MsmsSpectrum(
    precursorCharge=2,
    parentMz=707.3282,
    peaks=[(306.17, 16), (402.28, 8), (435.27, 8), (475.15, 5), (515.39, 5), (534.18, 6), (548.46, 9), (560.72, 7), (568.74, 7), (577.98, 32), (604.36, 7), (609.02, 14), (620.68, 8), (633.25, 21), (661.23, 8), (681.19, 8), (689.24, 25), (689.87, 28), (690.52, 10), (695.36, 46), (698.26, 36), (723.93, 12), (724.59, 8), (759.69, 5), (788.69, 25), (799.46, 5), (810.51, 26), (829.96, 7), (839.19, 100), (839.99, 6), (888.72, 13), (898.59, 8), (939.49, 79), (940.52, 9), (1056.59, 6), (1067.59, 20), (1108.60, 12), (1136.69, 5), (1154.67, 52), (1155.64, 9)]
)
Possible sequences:
* MQSKEDFIEMR: near certain, 99%
Modifications: none; Share of listed intensity explained: 52%; Backbone bonds with an ion: 8 of 10; Source protein: Serine-protein kinase RsbW (rsbW, A6QIR1); Protein positions: 1-11; Organism: Staphylococcus aureus; Measured neutral mass: 1412.642 Da; Residues the ladder does not order: M1-Q2, M10-R11
Fragment assignments:
y2: 306.17
y3: 435.27
b4: 475.15
y8 2+: 534.18
y4: 548.46
y9 2+: 577.98
b5: 604.36
y5: 695.36
precursor-H2O 2+: 698.26
y6: 810.51
y7: 939.49
y7 iso1: 940.52
y8: 1067.59
b9: 1108.60
y9-H2O: 1136.69
y9: 1154.67
y9 iso1: 1155.64

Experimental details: Sample organism: Staphylococcus aureus subsp. aureus str. Newman. Experimental condition: strain: Newman; material: cells; medium: chemically defined medium without methionine; treatment: methionine addition after methionine deprivation; dose: 10 mM methionine. The enzyme used for digestion was trypsin. Fragment m/z values are accurate only to about 0.5.